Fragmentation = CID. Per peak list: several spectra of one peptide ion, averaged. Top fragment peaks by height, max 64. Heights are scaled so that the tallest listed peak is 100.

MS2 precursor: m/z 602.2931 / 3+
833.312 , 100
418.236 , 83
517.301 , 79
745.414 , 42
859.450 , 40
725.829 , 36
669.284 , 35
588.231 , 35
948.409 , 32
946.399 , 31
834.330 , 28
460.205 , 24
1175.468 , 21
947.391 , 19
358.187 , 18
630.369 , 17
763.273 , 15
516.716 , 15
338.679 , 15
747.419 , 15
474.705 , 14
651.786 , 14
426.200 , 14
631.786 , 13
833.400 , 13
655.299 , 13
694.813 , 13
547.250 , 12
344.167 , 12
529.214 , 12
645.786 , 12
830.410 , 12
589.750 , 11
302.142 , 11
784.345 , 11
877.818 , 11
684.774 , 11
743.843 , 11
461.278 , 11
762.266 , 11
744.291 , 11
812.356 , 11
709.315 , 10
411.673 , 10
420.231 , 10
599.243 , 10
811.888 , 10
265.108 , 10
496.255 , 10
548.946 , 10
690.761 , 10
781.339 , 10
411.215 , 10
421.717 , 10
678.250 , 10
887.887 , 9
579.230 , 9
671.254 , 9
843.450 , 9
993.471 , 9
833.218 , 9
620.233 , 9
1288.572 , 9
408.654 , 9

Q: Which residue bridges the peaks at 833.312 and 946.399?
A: Measured gap 113.087 versus residue mass 113.084: a match to leucine or isoleucine (L/I).

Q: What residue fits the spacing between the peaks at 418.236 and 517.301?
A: The gap equals 99.065 and corresponds to valine (V), which has a residue mass of 99.068.

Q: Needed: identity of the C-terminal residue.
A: Residue: arginine (R).

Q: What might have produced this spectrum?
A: {"TYHNMDAINDLVVSGR": "99%"}

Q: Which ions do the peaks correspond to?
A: 265.11 b2, 302.14 y3-NH3, 408.65 b7-NH3++, 418.24 y4, 421.72 y8-NH3++, 517.30 y5, 579.23 b10-H2O++, 588.23 b10++, 630.37 y6, 743.84 b13++, 744.29 b6-H2O, 745.41 y7, 762.27 b6, 833.31 b7, 834.33 b7 isotope, 859.45 y8, 946.40 b8, 947.39 b8 isotope, 1175.47 b10, 1288.57 b11